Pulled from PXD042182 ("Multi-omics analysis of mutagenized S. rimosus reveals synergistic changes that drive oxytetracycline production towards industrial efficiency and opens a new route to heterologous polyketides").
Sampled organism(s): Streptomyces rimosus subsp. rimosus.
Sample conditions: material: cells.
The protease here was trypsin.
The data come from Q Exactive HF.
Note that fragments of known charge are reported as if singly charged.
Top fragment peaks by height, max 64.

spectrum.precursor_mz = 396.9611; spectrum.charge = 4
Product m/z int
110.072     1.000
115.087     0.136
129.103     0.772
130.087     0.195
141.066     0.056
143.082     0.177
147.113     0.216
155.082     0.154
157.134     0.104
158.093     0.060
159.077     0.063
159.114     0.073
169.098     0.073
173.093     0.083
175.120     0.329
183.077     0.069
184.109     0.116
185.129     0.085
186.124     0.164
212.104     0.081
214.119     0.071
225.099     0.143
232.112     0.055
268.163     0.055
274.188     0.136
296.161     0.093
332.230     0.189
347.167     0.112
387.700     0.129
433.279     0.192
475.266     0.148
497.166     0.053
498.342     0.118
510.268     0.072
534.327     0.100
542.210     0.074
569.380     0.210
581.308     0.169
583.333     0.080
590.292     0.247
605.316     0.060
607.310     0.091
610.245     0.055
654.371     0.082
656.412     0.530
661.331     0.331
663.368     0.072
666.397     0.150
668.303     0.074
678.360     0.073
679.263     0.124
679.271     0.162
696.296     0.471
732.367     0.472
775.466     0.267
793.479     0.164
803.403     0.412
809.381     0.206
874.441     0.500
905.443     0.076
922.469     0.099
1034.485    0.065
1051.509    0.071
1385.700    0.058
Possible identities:
- KADEDHLLETTGKK (near certain, 99%)
Error: -0.1 ppm
Explained intensity: 37%
From protein: Ketol-acid reductoisomerase (NADP(+)) (ilvC, A0ABY3YYL1)
Species: Streptomyces rimosus
Matched peaks: {"147.113": "y1", "332.230": "y3", "433.279": "y4", "534.327": "y5", "663.368": "y6", "1385.700": "y12", "696.296": "b6", "809.381": "b7", "922.469": "b8", "1051.509": "b9", "129.103": "y1-H2O", "130.087": "y1-NH3", "542.210": "b5-NH3", "679.271": "b6-NH3", "905.443": "b8-NH3", "1034.485": "b9-NH3", "668.303": "a6", "497.166": "DEDH internal", "110.072": "Imm-H"}